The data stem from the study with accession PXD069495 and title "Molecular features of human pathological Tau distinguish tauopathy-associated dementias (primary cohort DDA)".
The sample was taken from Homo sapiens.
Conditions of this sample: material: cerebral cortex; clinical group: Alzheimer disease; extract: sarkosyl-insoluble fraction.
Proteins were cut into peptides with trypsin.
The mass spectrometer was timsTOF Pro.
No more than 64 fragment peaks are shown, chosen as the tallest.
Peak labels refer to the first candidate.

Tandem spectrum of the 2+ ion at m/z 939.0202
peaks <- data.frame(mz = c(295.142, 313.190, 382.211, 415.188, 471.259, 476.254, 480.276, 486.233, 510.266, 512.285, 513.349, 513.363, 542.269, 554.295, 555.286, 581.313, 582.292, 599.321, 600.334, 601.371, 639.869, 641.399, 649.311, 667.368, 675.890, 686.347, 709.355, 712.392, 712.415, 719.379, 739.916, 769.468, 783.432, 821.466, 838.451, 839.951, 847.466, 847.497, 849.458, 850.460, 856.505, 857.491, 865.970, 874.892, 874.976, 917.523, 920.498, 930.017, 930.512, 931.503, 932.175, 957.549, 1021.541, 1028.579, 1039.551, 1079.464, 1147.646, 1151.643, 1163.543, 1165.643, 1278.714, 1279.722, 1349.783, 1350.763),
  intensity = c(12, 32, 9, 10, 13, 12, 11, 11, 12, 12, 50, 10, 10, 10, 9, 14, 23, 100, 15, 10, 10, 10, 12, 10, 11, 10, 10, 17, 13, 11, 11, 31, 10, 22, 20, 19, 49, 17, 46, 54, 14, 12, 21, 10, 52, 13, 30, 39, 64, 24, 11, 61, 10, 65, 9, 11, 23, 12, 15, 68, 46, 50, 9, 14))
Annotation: 513.35 = y4; 641.40 = y5; 769.47 = y6; 856.51 = y7; 957.55 = y8; 1028.58 = y9; 1165.64 = y10; 1278.71 = y11; 639.87 = y11²⁺; 1349.78 = y12; 313.19 = b3; 599.32 = b6; 712.39 = b7; 849.46 = b8; 920.50 = b9; 1021.54 = b10; 865.97 = b16²⁺; 1147.65 = y10-H2O; 838.45 = y15-NH3²⁺; 382.21 = b4-H2O; 510.27 = b5-H2O; 581.31 = b6-H2O; 582.29 = b6-NH3; 821.47 = a8; 930.02 = parent-H2O²⁺; 930.51 = parent-NH3²⁺; 1279.72 = y11 isotope
Best match: ALQSQALHATSQQPLRK (0.99)
PTMs: none
Formula: C80H137N27O25
Calculated mass: 1876.0279 Da
Error: -1.1 ppm
Protein: Septin-8 (SEPTIN8, Q92599)
Location: 407-423
Protein's organism: Homo sapiens
Neutral mass: 1876.026 Da